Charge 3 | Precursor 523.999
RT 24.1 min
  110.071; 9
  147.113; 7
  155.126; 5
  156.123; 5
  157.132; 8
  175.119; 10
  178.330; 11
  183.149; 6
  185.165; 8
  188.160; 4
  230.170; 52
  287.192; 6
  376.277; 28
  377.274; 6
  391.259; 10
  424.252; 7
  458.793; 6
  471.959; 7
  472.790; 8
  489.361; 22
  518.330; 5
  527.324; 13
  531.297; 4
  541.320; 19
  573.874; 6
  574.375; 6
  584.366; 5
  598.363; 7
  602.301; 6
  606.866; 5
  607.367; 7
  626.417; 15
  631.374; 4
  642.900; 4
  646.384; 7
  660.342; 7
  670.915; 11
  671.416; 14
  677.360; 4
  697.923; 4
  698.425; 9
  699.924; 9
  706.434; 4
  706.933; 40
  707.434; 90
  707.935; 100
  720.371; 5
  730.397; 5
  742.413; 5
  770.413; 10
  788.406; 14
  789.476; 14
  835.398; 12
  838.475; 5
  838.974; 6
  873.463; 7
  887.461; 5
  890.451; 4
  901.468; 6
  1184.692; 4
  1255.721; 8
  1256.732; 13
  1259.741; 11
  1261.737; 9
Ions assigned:
y1 +K[+229.1629] 376.28
y2 +L 489.36
y3 +H 626.42
y4 +Y 789.48
y5++ +K[+229.1629] 573.87
b1 +[+229.1629]-G 287.19
b2 +H 424.25
b3++ +K[+229.1629] 391.26
b4++ +Y 472.79
b5++ +H 541.32
precursor-NH3+++ 518.33
immonium H 110.07
intact tag 230.17
y5++ iso1 574.38
Possible sequences:
#1 [+229.1629]-GHK[+229.1629]YHLK[+229.1629], probability 0.99
Modified residues: a TMT 6/10/11-plex tag on the N-terminus, a TMT 6/10/11-plex tag on K3 and a TMT 6/10/11-plex tag on K7
Protein's organism: Homo sapiens
Observed mass: 1568.975 Da
Residues whose order the peaks leave open: none

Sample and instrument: This sample is of Homo sapiens origin. Conditions of this sample: material: cultured cells. Cleaved with trypsin. Instrument and fragmentation method: Orbitrap Fusion Lumos, HCD.